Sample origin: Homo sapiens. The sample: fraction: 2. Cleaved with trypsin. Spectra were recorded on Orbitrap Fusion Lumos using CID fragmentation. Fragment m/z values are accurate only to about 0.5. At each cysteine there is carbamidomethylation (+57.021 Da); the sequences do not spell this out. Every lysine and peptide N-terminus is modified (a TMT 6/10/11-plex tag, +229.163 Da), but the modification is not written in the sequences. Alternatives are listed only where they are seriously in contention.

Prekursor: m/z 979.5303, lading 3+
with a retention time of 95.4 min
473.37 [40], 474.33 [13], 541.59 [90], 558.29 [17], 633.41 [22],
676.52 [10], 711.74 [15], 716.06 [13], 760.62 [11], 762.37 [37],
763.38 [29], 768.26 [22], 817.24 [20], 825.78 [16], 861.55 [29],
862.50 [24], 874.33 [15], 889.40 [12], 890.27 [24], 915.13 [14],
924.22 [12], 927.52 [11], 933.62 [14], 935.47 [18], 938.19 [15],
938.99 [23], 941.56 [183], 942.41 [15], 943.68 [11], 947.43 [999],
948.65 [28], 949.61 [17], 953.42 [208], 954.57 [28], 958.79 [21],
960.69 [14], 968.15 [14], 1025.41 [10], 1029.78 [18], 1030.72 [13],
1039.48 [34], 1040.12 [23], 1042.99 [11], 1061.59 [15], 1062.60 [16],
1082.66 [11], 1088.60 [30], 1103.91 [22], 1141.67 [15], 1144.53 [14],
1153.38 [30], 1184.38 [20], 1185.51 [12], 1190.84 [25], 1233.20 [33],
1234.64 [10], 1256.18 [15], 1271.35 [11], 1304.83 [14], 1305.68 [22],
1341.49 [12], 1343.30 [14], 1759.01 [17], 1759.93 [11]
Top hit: VAASPKS(+79.97)PTAALNESLVECPK
Est. probability: 0.85
Alternatives: VAAS(+79.97)PKSPTAALNESLVECPK - 0.05
The site of the modification is ambiguous.
Modifications: phosphorylation on S7
Chemical formula: C117[13C]12H218N28[15N]3O41PS
Monoisotopic mass: 2935.5698 Da
Explained intensity: 12%
Cleavages seen: 4 of 20
Organism: Homo sapiens
Observed mass: 2935.569 Da
Order not fixed by the main ion series: V1-L16, P20-K21
Fragment ions, taking the likeliest candidate:
473.37 [40] y2, 474.33 [13] y2 isotope, 541.59 [90] b7-H3PO4++, 558.29 [17] ?, 633.41 [22] y3,
676.52 [10] ?, 711.74 [15] ?, 716.06 [13] ?, 760.62 [11] ?, 762.37 [37] y4,
763.38 [29] ?, 768.26 [22] b12-H3PO4++, 817.24 [20] ?, 825.78 [16] ?, 861.55 [29] y5,
862.50 [24] ?, 874.33 [15] ?, 889.40 [12] ?, 890.27 [24] ?, 915.13 [14] ?,
924.22 [12] ?, 927.52 [11] ?, 933.62 [14] ?, 935.47 [18] ?, 938.19 [15] ?,
938.99 [23] ?, 941.56 [183] ?, 942.41 [15] ?, 943.68 [11] ?, 947.43 [999] ?,
948.65 [28] ?, 949.61 [17] ?, 953.42 [208] ?, 954.57 [28] ?, 958.79 [21] ?,
960.69 [14] ?, 968.15 [14] ?, 1025.41 [10] ?, 1029.78 [18] ?, 1030.72 [13] ?,
1039.48 [34] b17-H3PO4++, 1040.12 [23] ?, 1042.99 [11] ?, 1061.59 [15] ?, 1062.60 [16] ?,
1082.66 [11] ?, 1088.60 [30] ?, 1103.91 [22] b18-H3PO4++, 1141.67 [15] ?, 1144.53 [14] ?,
1153.38 [30] ?, 1184.38 [20] ?, 1185.51 [12] ?, 1190.84 [25] ?, 1233.20 [33] ?,
1234.64 [10] ?, 1256.18 [15] ?, 1271.35 [11] ?, 1304.83 [14] ?, 1305.68 [22] ?,
1341.49 [12] ?, 1343.30 [14] ?, 1759.01 [17] ?, 1759.93 [11] ?